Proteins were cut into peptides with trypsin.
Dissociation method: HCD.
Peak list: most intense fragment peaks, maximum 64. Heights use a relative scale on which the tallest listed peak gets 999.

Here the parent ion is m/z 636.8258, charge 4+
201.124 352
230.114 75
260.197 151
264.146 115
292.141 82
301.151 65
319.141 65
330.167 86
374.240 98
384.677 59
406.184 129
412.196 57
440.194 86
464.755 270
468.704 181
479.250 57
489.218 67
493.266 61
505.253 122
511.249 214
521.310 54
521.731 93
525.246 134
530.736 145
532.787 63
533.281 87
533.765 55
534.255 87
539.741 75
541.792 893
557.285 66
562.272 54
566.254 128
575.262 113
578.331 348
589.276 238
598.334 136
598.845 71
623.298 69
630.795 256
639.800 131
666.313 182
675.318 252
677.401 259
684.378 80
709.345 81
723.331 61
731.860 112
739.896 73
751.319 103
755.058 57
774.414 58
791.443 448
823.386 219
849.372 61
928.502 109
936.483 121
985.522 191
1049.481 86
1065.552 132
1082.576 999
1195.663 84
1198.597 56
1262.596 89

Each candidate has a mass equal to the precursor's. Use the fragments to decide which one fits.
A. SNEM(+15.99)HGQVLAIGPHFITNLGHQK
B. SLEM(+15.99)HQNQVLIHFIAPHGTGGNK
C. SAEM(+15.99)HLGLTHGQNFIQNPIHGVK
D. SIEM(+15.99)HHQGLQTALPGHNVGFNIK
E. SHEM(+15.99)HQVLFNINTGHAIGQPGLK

SIEM(+15.99)HHQGLQTALPGHNVGFNIK, candidate D. Matched b and y ions: 0 for A, 2 for B, 1 for C, 27 for D and 1 for E.

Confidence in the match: 0.99
Ion assignments:
- 1082.576: y10
- 541.792: y10(2+)
- 791.443: y7
- 201.124: b2
- 578.331: y5
- 464.755: y8(2+)
- 677.401: y6
- 630.795: b11-H2O(2+)
- 675.318: b12(2+)
- 589.276: b10(2+)
- 985.522: y9
- 666.313: b12-H2O(2+)
- 468.704: b8(2+)
- 260.197: y2
- 598.334: y11(2+)
- 525.246: b9(2+)
- 1065.552: y10-NH3
- 639.800: b11(2+)
- 406.184: int. PGHN
- 505.253: int. PGHNV
- 731.860: b13(2+)
- 928.502: y8
- 751.319: b6
- 374.240: y3
- 533.281: y10-NH3(2+)
- 1049.481: b9
- 330.167: b3
- 440.194: b7(2+)
- 1195.663: y11
- 292.141: int. PGH
- 684.378: y13(2+)
- 230.114: int. QT
- 739.896: y14-NH3(2+)
- 623.298: b17(3+)
- 301.151: int. QTA
- 319.141: int. GFN
- 493.266: y9(2+)
- 774.414: y7-NH3
- 562.272: int. PGHNVG
- 521.310: y4